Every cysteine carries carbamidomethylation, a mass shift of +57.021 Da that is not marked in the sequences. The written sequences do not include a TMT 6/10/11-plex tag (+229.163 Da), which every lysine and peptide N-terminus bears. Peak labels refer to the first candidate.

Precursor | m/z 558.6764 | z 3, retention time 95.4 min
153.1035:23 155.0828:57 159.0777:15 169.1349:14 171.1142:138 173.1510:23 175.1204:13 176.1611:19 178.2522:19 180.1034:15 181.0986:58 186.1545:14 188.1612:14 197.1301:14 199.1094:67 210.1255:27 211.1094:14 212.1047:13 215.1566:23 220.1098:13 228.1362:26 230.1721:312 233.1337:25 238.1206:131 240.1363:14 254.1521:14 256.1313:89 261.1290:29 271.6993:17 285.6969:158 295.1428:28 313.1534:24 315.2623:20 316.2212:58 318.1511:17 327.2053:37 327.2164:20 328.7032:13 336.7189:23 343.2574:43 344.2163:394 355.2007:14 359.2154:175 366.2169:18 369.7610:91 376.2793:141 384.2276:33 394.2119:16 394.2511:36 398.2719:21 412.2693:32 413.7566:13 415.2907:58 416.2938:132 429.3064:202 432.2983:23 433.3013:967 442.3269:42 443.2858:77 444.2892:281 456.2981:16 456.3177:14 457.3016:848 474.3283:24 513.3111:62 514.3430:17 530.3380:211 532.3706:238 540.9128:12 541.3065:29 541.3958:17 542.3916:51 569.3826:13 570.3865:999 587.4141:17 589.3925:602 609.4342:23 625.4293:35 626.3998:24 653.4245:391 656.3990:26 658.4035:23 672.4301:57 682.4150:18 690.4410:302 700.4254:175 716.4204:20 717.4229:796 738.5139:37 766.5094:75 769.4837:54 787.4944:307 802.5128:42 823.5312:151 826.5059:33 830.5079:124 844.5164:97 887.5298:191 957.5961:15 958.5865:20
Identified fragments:
m/z 155.0828: GP internal
m/z 159.0777: TG internal
m/z 171.1142: IG internal
m/z 181.0986: PT-H2O internal
m/z 199.1094: PT internal
m/z 230.1721: whole tag
m/z 233.1337: LM(+15.99)-CO internal
m/z 238.1206: GPT-H2O internal
m/z 256.1313: GPT internal
m/z 261.1290: LM(+15.99) internal
m/z 313.1534: GPTG internal
m/z 316.2212: a1
m/z 318.1511: M(+15.99)IG internal
m/z 336.7189: y5-H2O++
m/z 344.2163: b1
m/z 355.2007: PTGV internal
m/z 376.2793: y1
m/z 394.2511: y6++
m/z 413.7566: y7-H2O++
m/z 415.2907: y2-H2O
m/z 429.3064: a2
m/z 433.3013: y2
m/z 457.3016: b2
m/z 532.3706: y3
m/z 542.3916: a3
m/z 570.3865: b3
m/z 589.3925: y4
m/z 653.4245: b4-CH4SO
m/z 672.4301: y5-H2O
m/z 690.4410: y5
m/z 717.4229: b4
m/z 766.5094: b5-CH4SO
m/z 769.4837: y6-H2O
m/z 787.4944: y6
m/z 802.5128: a5
m/z 823.5312: b6-CH4SO
m/z 826.5059: y7-H2O
m/z 830.5079: b5
m/z 844.5164: y7
m/z 887.5298: b6
m/z 957.5961: y8
Likeliest peptide: NILM(+15.99)IGPTGVGK
Match confidence: 99%
Elemental formula: C69[13C]8H134N16[15N]2O20S
Calculated mass: 1672.9952 Da
Precursor error: +7.3 ppm
Share of listed intensity explained: 77%
Bond coverage: 11 of 11

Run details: The origin of the sample is Desulfitobacterium hafniense DCB-2. Sample conditions: strain: DCB-2; material: cells; extract: OFF-Gel peptide fraction; fraction: 12. Proteins were subjected to digestion with trypsin. Spectra were acquired by HCD fragmentation; the instrument was Orbitrap Fusion Lumos.